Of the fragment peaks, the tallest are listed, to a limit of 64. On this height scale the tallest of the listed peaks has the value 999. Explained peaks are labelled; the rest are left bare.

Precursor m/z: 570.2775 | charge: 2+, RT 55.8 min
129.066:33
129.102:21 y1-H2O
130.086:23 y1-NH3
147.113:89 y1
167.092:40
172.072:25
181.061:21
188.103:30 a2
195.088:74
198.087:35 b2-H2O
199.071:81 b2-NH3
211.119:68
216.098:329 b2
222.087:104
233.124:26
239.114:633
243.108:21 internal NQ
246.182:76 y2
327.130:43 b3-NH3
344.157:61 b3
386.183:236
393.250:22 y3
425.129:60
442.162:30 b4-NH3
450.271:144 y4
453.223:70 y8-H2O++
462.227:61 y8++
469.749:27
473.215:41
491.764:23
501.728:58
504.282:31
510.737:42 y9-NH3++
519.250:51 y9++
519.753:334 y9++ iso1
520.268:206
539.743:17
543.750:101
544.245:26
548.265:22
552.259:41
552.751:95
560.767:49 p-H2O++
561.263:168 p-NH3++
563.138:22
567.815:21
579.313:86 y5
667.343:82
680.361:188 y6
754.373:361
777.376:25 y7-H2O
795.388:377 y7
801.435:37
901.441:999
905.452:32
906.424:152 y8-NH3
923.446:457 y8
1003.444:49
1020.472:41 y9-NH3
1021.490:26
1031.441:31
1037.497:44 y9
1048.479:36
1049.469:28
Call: TNQDTEGFVK picked at isotope +1 (90%)
Modified residues: none | Calculated monoisotopic mass: 1137.5302 Da | Matched intensity: 46% | Bonds covered: 9 of 9 | Residues the ladder does not order: none
Probable second peptide in the scan: THFSYTK(succ)R/2 at m/z 570.28, with b2 239.114, b3 386.183, b4 473.215, y4 667.343, y5 754.373, y6 901.441

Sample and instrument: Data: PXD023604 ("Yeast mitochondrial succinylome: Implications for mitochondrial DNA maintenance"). Material from Saccharomyces cerevisiae was analysed. Protease for the digest: trypsin. The instrument in this experiment was LTQ Orbitrap Elite; ions were fragmented by HCD.